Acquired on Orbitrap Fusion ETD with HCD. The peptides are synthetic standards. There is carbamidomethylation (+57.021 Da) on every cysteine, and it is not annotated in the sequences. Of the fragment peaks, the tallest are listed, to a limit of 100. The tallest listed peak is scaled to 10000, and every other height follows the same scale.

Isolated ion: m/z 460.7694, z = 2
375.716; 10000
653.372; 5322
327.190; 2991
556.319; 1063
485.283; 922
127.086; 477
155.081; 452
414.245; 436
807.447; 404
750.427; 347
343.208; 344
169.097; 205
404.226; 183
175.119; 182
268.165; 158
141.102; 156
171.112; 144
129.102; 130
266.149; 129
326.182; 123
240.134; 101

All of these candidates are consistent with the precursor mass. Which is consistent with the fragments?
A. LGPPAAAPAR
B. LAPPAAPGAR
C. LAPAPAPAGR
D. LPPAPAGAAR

A

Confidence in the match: very high
What each peak is: internal GP-CO (127.086); internal PA-CO (141.102); internal GP (155.081); internal PA (169.097); b2 (171.112); y1 (175.119); internal PAA (240.134); internal PPA (266.149); b3 (268.165); y3-NH3 (326.182); y7²⁺ (327.190); y3 (343.208); y8²⁺ (375.716); y9²⁺ (404.226); y4 (414.245); y5 (485.283); y6 (556.319); y7 (653.372); y8 (750.427); y9 (807.447)